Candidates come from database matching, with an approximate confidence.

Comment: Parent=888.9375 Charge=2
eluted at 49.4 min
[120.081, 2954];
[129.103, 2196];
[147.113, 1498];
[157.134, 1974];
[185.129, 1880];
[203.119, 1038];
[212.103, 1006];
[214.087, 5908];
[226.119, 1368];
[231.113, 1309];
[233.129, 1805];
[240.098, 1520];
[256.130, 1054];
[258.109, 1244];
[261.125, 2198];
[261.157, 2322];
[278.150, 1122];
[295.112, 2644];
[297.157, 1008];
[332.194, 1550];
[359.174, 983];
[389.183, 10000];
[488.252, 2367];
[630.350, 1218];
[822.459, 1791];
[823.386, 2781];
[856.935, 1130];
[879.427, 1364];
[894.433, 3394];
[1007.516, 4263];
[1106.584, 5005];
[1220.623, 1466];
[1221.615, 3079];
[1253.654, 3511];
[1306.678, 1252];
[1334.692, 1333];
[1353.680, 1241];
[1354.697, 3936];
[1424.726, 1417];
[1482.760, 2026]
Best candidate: FM[+15.9949]QTFVLAPEGSVANK with a sodium ion in place of a proton (+21.982 Da); the site is not settled (prob. 0.90)
Identified fragments: 147.11 y1+ | 261.16 y2+ | 332.19 y3+ | 823.39 y8+ | 894.43 y9+ | 1007.52 y10+ | 1106.58 y11+ | 1253.65 y12+ | 1354.70 y13+ | 1482.76 y14+ | 295.11 b2+ | 129.10 y1-H2O+ | 231.11 b2-CH4SO+ | 359.17 b3-CH4SO+ | 856.94 precursor-CH4SO++ | 120.08 F immonium

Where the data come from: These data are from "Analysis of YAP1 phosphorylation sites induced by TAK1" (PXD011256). The sample analysed here came from Homo sapiens. Experimental condition: strain: HEK293T; material: cells; genotype: Flag-YAP with HA-TAK1 overexpression; extract: anti-Flag immunoprecipitate (YAP). Cleavage enzyme: trypsin. How were the spectra acquired? On LTQ Orbitrap Elite, using HCD.